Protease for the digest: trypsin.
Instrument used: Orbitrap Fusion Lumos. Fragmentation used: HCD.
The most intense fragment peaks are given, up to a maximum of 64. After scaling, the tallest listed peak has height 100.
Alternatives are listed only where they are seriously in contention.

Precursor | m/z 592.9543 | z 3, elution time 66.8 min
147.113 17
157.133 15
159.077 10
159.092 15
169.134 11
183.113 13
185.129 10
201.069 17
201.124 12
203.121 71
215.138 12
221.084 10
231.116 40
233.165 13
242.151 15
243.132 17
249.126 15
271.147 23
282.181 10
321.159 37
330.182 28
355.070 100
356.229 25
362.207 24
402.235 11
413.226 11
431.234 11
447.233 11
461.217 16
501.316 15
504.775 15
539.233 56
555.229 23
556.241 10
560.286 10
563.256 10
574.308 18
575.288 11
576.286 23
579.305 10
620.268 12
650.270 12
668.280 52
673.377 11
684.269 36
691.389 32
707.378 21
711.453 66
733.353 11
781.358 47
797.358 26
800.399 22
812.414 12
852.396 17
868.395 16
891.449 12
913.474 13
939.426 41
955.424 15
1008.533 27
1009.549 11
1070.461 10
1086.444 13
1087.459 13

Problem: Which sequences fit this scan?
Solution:
1. MVVTFLM[+15.9949]SALESMC[+71.0371]K (good, 85%)
2. something unlisted (speculative, 15%)

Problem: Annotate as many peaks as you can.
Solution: {"147.113": "y1", "203.121": "a2", "231.116": "b2", "321.159": "y2", "330.182": "b3", "362.207": "internal TFL", "413.226": "b4-H2O", "431.234": "b4", "461.217": "y8-H2O++", "539.233": "y4", "560.286": "b5-H2O", "650.270": "y5-H2O", "668.280": "y5", "673.377": "b6-H2O", "691.389": "b6", "781.358": "y6", "852.396": "y7", "939.426": "y8"}

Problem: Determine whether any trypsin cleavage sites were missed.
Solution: There are none.

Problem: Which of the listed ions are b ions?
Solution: b2, b3, b4 and b6.

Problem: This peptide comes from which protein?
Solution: General transcription factor II-I (GTF2I, P78347), residues 21 to 35.

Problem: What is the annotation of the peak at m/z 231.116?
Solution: m/z 231.116 is due to b2, that is, the first 2 residues (MV), charge 1+.